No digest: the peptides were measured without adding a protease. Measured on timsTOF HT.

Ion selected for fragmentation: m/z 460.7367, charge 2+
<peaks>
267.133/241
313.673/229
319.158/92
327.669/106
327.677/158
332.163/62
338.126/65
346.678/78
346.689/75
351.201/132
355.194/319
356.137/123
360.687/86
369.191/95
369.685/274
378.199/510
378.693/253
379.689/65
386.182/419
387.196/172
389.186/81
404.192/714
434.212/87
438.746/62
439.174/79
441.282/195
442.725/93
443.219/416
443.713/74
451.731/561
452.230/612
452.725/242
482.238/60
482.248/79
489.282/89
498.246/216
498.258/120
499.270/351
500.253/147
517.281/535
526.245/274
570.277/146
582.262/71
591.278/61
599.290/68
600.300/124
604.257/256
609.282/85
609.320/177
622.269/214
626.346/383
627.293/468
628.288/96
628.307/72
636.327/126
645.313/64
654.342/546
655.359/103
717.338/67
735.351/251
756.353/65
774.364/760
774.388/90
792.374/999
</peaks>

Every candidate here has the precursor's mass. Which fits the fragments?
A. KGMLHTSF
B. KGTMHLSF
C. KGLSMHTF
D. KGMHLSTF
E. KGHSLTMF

Answer: C
Match counts for b and y ions: 3 for A, 3 for B, 9 for C, 6 for D and 3 for E.

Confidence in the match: 99%
Assigned peaks: y7 792.37, y7-H2O 774.36, y3 404.19, p-NH3++ 452.23, p-H2O++ 451.73, b6 654.34, b5 517.28, b7++ 378.20, y3-H2O 386.18, a6 626.35, b5-H2O 499.27, b7-NH3++ 369.69, y5-H2O 604.26, y6 735.35, y2 267.13, y5 622.27, b5-NH3 500.25, b6-H2O 636.33, int SMH 356.14, b6++ 327.67, b7-H2O++ 369.19, b6-NH3++ 319.16, int GLSM 389.19, y6-H2O 717.34, int SMH-H2O 338.13, int LSM 332.16